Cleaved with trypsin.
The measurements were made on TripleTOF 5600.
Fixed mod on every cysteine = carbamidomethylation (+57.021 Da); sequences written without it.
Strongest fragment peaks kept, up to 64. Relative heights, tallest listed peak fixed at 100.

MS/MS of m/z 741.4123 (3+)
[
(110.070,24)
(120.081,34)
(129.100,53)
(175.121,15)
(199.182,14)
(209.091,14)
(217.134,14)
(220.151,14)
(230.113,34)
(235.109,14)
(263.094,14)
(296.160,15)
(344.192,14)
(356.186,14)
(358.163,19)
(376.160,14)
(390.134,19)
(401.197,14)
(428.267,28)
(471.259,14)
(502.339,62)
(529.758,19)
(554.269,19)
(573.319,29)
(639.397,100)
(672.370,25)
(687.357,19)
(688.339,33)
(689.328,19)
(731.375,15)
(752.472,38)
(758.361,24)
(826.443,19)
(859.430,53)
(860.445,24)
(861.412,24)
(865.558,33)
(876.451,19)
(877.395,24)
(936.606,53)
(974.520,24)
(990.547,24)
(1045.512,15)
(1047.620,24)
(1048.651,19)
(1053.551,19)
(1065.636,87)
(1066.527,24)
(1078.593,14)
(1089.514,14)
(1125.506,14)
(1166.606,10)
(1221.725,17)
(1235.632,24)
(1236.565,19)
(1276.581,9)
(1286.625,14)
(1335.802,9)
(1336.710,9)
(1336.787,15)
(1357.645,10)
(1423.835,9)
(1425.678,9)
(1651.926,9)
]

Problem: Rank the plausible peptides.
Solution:
1. NKTQVTQSNGVEALIHTILR: almost certain, 99%

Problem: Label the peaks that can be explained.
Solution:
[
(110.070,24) [Imm-H]
(120.081,34) [unknown]
(129.100,53) [unknown]
(175.121,15) [y(1)]
(199.182,14) [unknown]
(209.091,14) [unknown]
(217.134,14) [unknown]
(220.151,14) [unknown]
(230.113,34) [unknown]
(235.109,14) [unknown]
(263.094,14) [unknown]
(296.160,15) [unknown]
(344.192,14) [b(3)]
(356.186,14) [unknown]
(358.163,19) [unknown]
(376.160,14) [unknown]
(390.134,19) [unknown]
(401.197,14) [unknown]
(428.267,28) [unknown]
(471.259,14) [unknown]
(502.339,62) [y(4)]
(529.758,19) [b(10)^2+]
(554.269,19) [unknown]
(573.319,29) [unknown]
(639.397,100) [y(5)]
(672.370,25) [b(6)]
(687.357,19) [unknown]
(688.339,33) [unknown]
(689.328,19) [unknown]
(731.375,15) [unknown]
(752.472,38) [y(6)]
(758.361,24) [unknown]
(826.443,19) [unknown]
(859.430,53) [unknown]
(860.445,24) [unknown]
(861.412,24) [unknown]
(865.558,33) [y(7)]
(876.451,19) [unknown]
(877.395,24) [unknown]
(936.606,53) [y(8)]
(974.520,24) [unknown]
(990.547,24) [y(18)^2+]
(1045.512,15) [unknown]
(1047.620,24) [y(9)-H2O]
(1048.651,19) [unknown]
(1053.551,19) [unknown]
(1065.636,87) [y(9)]
(1066.527,24) [unknown]
(1078.593,14) [unknown]
(1089.514,14) [unknown]
(1125.506,14) [unknown]
(1166.606,10) [unknown]
(1221.725,17) [y(11)]
(1235.632,24) [unknown]
(1236.565,19) [unknown]
(1276.581,9) [unknown]
(1286.625,14) [b(12)]
(1335.802,9) [unknown]
(1336.710,9) [unknown]
(1336.787,15) [unknown]
(1357.645,10) [b(13)]
(1423.835,9) [unknown]
(1425.678,9) [unknown]
(1651.926,9) [y(15)]
]